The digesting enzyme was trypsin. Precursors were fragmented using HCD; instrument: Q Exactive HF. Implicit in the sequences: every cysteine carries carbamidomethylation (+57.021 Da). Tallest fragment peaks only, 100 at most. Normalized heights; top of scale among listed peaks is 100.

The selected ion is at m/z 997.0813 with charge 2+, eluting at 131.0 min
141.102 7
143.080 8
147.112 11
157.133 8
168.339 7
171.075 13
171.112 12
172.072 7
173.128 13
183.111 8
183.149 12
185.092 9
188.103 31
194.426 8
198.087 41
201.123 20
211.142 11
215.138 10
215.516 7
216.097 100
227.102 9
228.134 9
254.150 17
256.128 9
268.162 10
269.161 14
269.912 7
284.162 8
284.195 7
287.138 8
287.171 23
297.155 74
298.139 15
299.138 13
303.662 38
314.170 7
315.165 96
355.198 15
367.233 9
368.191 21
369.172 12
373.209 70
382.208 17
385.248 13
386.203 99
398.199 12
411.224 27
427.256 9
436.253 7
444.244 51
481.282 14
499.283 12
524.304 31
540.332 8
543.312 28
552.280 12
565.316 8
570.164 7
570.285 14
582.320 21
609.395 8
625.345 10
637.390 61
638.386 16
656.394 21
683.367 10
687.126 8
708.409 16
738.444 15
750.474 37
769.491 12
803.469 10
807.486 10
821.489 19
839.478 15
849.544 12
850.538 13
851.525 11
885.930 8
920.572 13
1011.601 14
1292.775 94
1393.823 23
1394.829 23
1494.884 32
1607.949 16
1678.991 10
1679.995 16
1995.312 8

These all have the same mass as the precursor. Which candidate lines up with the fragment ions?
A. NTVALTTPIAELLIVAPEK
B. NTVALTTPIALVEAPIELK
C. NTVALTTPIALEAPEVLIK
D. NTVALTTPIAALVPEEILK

NTVALTTPIAELLIVAPEK, listed as A.

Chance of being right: 0.99
Fragment ions: 216.10 b2; 386.20 b4; 315.17 b3; 1292.78 y12; 297.16 b3-H2O; 373.21 y3; 637.39 int PIAELL; 444.24 y4; 198.09 b2-H2O; 1494.88 y14; 188.10 a2; 524.30 int PIAEL; 543.31 y5; 411.22 int PIAE; 1394.83 y13 13C; 287.17 a3; 1393.82 y13; 582.32 b6-H2O; 368.19 b4-H2O; 656.39 y6; 201.12 int TV; 1680.00 y16 13C; 1607.95 y15; 638.39 y6-H2O; 355.20 y3-H2O; 298.14 b3-NH3; 481.28 b5-H2O; 1011.60 y9; 173.13 int TV-CO; 369.17 b4-NH3; 183.15 int PI-CO; 499.28 b5; 171.11 int VA; 211.14 int PI; 147.11 y1; 215.14 int LT; 1678.99 y16; 683.37 b7-H2O; 227.10 int PE; 427.26 int IAEL; 183.11 int TV-H2O; 284.20 int VAL; 314.17 int IAE